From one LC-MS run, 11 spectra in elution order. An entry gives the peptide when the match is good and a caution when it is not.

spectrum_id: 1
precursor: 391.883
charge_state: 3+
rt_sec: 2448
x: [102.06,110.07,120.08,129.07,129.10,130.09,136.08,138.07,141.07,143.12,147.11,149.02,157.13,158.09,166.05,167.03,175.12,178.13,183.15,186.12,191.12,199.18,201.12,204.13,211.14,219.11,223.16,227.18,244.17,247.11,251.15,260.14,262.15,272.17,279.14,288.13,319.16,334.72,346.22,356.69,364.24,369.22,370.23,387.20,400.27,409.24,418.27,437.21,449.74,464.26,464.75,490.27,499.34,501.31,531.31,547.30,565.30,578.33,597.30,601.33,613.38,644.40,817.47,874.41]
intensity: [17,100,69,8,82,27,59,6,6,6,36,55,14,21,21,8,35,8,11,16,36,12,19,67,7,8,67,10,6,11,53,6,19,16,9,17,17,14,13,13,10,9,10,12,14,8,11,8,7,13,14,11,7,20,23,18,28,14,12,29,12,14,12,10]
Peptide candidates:
* VEQGFNVKPR, 0.90
Monoisotopic mass: 1172.6302 Da
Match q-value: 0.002
Termini: one end was not made by the enzyme
Annotation:
175.12,y1
272.17,y2
400.27,y3
499.34,y4
613.38,y5
817.47,y7
409.24,y7 2+
158.09,y1-NH3
464.75,y8-NH3 2+
201.12,a2
102.06,immonium E
120.08,immonium F

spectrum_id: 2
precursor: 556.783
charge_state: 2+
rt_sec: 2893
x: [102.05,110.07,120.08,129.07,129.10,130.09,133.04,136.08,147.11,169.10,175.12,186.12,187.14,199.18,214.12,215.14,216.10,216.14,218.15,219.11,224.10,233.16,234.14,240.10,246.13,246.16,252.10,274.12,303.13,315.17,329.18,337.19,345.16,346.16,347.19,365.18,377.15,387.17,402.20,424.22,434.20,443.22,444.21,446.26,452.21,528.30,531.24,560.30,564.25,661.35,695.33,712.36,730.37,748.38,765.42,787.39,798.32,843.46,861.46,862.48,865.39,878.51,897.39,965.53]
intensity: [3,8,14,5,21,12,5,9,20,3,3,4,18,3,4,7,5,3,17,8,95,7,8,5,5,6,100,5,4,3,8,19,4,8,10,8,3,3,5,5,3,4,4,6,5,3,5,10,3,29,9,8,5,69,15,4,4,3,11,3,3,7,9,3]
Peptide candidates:
* D(-18.01)GPLSTNVEAK, 0.85
Monoisotopic mass: 1111.5510 Da
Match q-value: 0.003
Annotation:
147.11,y1
218.15,y2
347.19,y3
446.26,y4
560.30,y5
661.35,y6
748.38,y7
861.46,y8
252.10,b3
365.18,b4
452.21,b5
129.10,y1-H2O
130.09,y1-NH3
329.18,y3-H2O
730.37,y7-H2O
843.46,y8-H2O
434.20,b5-H2O
224.10,a3
337.19,a4
424.22,a5
186.12,int(NV-CO)
214.12,int(NV)
216.10,int(TN)
303.13,int(STN)
315.17,int(TNV)
402.20,int(STNV)
444.21,int(TNVE)
102.05,immonium E

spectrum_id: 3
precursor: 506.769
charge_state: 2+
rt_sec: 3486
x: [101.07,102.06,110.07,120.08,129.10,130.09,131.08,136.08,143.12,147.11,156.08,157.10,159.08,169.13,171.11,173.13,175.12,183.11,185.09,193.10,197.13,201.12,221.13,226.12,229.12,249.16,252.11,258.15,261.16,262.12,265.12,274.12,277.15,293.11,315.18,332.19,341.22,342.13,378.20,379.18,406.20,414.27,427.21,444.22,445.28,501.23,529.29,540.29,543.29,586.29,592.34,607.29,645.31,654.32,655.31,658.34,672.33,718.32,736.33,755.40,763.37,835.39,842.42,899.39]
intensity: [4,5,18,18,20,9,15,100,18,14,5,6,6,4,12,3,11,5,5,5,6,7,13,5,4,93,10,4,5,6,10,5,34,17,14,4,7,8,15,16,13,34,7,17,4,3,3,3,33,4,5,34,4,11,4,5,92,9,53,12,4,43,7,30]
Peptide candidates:
* GLSPEDPGLK, 0.90
Monoisotopic mass: 1011.5237 Da
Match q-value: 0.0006
Termini: one end was not made by the enzyme
Annotation:
147.11,y1
414.27,y4
529.29,y5
658.34,y6
755.40,y7
378.20,y7 2+
842.42,y8
171.11,b2
258.15,b3
129.10,y1-H2O
130.09,y1-NH3
143.12,a2
102.06,immonium E

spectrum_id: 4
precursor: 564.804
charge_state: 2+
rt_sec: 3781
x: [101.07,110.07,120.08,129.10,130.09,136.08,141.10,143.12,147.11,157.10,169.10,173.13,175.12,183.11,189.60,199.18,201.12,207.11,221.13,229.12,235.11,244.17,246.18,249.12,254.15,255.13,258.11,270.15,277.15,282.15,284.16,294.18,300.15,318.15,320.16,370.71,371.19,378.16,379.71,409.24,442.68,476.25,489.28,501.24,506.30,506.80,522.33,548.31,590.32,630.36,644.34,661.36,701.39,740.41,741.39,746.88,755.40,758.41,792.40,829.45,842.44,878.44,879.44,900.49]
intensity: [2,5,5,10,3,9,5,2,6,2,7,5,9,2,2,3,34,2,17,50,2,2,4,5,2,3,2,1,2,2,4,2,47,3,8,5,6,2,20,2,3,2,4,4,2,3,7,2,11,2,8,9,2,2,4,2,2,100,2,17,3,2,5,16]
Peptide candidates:
* DLAAPATSINR, 0.99
Monoisotopic mass: 1127.5935 Da
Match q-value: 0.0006
Termini: one end was not made by the enzyme
Annotation:
175.12,y1
489.28,y4
590.32,y5
661.36,y6
758.41,y7
379.71,y7 2+
829.45,y8
900.49,y9
229.12,b2
300.15,b3
371.19,b4
644.34,y6-NH3
740.41,y7-H2O
741.39,y7-NH3
370.71,y7-H2O 2+
282.15,b3-H2O
201.12,a2
141.10,int(AP-CO)
169.10,int(AP)
270.15,int(PAT)

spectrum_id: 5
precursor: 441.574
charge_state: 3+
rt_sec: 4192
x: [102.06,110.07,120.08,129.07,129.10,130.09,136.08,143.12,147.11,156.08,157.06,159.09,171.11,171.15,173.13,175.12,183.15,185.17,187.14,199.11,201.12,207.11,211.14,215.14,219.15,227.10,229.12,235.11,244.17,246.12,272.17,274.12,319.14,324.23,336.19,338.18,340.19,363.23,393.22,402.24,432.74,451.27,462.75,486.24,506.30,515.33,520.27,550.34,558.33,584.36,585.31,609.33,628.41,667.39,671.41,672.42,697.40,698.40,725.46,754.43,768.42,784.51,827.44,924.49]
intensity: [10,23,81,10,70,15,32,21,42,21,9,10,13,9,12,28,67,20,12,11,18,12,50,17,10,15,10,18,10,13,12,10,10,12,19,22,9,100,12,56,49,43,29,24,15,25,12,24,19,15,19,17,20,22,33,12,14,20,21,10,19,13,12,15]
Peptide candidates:
* LGLDPEIVSHSR, 0.99
Monoisotopic mass: 1321.6990 Da
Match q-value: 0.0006
Termini: one end was not made by the enzyme
Annotation:
175.12,y1
486.24,y4
585.31,y5
698.40,y6
827.44,y7
462.75,y8 2+
520.27,y9 2+
171.11,b2
924.49,b9
235.11,y4-NH3 2+
143.12,a2
102.06,immonium E
110.07,immonium H

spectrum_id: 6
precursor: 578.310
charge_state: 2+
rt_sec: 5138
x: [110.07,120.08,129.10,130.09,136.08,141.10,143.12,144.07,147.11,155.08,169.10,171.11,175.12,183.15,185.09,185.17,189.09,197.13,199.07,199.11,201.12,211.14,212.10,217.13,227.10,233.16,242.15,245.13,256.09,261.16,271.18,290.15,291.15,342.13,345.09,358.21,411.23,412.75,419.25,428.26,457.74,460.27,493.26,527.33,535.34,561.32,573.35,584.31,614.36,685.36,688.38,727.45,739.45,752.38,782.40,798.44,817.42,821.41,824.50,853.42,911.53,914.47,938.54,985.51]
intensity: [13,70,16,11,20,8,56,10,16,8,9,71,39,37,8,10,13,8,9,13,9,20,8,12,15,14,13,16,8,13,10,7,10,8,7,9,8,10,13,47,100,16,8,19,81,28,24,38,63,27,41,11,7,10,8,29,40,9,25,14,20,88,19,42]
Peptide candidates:
* AVAPEDIWVR, 0.99
Monoisotopic mass: 1154.6084 Da
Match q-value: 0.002
Termini: one end was not made by the enzyme
Annotation:
175.12,y1
460.27,y3
573.35,y4
688.38,y5
817.42,y6
914.47,y7
457.74,y7 2+
985.51,y8
493.26,y8 2+
171.11,b2
242.15,b3
143.12,a2
342.13,int(PED)

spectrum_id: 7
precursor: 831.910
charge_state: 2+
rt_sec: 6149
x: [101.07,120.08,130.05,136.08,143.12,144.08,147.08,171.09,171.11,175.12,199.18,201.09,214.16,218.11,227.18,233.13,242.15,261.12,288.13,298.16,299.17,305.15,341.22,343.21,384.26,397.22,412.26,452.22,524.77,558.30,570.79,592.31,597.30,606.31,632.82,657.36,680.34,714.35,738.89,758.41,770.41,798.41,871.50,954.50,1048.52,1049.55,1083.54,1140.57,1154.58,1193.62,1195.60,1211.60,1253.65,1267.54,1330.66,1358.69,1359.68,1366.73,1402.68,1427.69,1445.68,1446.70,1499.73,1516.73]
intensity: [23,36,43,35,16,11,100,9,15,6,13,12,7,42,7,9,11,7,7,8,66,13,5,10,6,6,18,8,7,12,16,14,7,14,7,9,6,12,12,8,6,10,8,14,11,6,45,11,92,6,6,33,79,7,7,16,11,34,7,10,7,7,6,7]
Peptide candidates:
* YPSLSIHGVEGAFSAQ, 0.99
Monoisotopic mass: 1661.8049 Da
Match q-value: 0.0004
Termini: one end was not made by the enzyme
Annotation:
147.08,y1
218.11,y2
305.15,y3
452.22,y4
1402.68,y14
1499.73,y15
261.12,b2
798.41,b7
954.50,b9
1083.54,b10
1140.57,b11
570.79,b11 2+
1211.60,b12
606.31,b12 2+
1358.69,b13
1445.68,b14
1516.73,b15
130.05,y1-NH3
201.09,y2-NH3
1193.62,b12-H2O
597.30,b12-H2O 2+
1427.69,b14-H2O
714.35,b14-H2O 2+
233.13,a2
101.07,immonium Q
120.08,immonium F
136.08,immonium Y

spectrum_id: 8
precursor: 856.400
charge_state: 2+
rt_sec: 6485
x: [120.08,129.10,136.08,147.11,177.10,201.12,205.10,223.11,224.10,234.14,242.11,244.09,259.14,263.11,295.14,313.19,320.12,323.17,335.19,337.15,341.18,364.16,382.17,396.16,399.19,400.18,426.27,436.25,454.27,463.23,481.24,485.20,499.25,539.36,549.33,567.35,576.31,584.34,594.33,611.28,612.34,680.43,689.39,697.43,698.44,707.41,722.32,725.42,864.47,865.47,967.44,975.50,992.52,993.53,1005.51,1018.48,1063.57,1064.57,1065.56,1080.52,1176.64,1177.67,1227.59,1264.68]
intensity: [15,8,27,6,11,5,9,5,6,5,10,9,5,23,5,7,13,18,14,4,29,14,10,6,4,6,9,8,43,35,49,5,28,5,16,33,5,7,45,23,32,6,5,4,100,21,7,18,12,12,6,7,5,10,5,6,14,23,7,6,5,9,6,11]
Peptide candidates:
* YSYAFLDIQPTAEGH, 0.65
Annotation:
611.28,y6
967.44,y9
1080.52,y10
1227.59,y11
485.20,b4
722.32,y7-NH3
396.16,b3-H2O
223.11,a2
120.08,immonium F
136.08,immonium Y

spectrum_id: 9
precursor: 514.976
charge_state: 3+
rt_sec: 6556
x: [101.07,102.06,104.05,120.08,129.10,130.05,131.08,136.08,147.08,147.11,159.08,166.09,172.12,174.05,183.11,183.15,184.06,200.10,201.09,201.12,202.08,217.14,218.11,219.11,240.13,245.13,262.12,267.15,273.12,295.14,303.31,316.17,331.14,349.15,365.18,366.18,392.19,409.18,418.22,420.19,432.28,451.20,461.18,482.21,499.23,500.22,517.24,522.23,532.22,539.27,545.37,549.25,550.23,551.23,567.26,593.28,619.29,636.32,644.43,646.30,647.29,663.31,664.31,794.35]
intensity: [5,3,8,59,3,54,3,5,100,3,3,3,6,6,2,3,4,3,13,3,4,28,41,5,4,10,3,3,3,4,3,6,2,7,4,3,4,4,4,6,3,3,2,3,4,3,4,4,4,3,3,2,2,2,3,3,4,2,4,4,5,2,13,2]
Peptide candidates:
* ASVVPSASSLVITALK, 0.65
Annotation:
147.11,y1
432.28,y4
545.37,y5
644.43,y6
159.08,b2
129.10,y1-H2O
240.13,b3-H2O
131.08,a2

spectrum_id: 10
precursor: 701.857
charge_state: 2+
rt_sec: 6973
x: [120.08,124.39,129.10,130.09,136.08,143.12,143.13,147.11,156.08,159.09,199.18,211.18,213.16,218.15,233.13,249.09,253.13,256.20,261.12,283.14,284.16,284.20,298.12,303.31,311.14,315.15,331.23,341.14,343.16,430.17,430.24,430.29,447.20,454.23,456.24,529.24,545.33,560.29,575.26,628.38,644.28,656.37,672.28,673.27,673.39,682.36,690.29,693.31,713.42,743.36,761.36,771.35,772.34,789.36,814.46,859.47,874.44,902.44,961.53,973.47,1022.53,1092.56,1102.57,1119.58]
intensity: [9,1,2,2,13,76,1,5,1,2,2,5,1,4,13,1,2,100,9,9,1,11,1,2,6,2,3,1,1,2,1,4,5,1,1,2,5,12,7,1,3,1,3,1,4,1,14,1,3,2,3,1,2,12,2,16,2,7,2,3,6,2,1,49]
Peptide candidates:
* FYMFTPENLIK, 0.80
Annotation:
147.11,y1
713.42,y6
814.46,y7
961.53,y8
1092.56,y9
311.14,b2
690.29,b5
129.10,y1-H2O
130.09,y1-NH3
672.28,b5-H2O
283.14,a2
120.08,immonium F
136.08,immonium Y

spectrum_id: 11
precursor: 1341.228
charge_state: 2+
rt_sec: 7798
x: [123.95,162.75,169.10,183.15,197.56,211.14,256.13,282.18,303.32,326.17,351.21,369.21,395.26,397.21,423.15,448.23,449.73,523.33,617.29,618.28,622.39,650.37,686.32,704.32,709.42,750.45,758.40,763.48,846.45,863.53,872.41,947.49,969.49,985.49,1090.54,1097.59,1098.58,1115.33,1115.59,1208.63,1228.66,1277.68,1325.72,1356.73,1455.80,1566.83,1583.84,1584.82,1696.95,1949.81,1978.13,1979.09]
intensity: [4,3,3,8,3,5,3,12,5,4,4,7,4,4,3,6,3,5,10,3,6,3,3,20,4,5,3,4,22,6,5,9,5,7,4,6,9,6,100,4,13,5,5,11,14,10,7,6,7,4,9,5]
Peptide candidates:
* GYDPLASPALLQVQIPATPTSLETAK, 0.90
Monoisotopic mass: 2680.4323 Da
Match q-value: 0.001
Termini: one end was not made by the enzyme
Annotation:
448.23,y4
846.45,y8
947.49,y9
1115.59,y11
1228.66,y12
1356.73,y13
1455.80,y14
1583.84,y15
1696.95,y16
1978.13,y19
617.29,b6
704.32,b7
872.41,b9
985.49,b10
1098.58,b11
1325.72,b13
1566.83,b15
1097.59,y11-H2O
686.32,b7-H2O
1208.63,b12-H2O
169.10,int(PA)
183.15,int(PL-CO)
211.14,int(PL)
256.13,int(ASP)
282.18,int(PLA)
326.17,int(DPL)
369.21,int(PLAS)
395.26,int(PALL)
397.21,int(DPLA)
622.39,int(PALLQV)

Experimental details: The proteins underwent trypsin digestion. Spectra were acquired by HCD fragmentation.